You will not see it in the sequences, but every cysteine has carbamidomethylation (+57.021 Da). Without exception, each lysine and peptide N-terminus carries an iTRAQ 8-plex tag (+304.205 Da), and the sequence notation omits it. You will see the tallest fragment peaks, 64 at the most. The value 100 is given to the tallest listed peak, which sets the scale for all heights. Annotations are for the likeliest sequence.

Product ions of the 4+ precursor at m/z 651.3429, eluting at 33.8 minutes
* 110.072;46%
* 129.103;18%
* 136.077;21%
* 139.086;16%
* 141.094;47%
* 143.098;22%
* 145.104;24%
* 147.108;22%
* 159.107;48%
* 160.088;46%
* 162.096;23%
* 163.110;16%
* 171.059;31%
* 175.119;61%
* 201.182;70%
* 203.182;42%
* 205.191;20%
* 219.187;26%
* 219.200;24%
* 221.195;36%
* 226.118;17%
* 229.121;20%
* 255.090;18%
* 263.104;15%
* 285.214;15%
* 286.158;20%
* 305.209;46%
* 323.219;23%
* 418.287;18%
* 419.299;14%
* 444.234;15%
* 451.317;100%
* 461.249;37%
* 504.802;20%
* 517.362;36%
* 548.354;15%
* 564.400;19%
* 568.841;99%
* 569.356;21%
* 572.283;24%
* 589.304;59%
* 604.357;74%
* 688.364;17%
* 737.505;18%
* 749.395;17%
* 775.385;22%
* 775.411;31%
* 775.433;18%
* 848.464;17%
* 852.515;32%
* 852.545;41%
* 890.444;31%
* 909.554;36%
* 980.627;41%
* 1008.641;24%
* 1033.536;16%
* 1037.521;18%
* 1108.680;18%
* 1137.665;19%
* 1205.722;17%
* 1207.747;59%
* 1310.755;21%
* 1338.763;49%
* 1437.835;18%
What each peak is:
* 175.119 = y1
* 461.249 = y4
* 572.283 = y5-NH3
* 589.304 = y5
* 688.364 = y6
* 737.505 = b1
* 775.411 = y7
* 848.464 = b10-NH3 2+
* 890.444 = y8
* 1037.521 = y9
Plausible peptides: {"KNGVQAMVEFDSVQSAQR": "strong, 90%"}
Theoretical neutral mass: 2601.3794 Da; Explained intensity: 16%; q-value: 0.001; Species: Mus musculus; Measured neutral mass: 2601.342 Da; Residues whose order the peaks leave open: N2-E9, S15-Q17

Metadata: Material from Mus musculus was analysed. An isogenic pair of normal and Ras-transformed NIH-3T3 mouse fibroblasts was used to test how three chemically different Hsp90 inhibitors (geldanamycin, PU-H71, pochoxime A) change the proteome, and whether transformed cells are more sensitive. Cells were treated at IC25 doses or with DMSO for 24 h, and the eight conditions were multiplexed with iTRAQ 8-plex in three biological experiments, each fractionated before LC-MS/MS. Experimental condition: material: cultured fibroblast cells; time: 24 h treatment; medium: DMEM with 10% fetal bovine serum; mixed in run: normal NIH-3T3 and Ras-transformed NIH-3T3 cells treated with vehicle (DMSO), geldanamycin, PU-H71 or pochoxime A. The sample was digested using trypsin. Measurements were performed with TripleTOF 5600 as the instrument.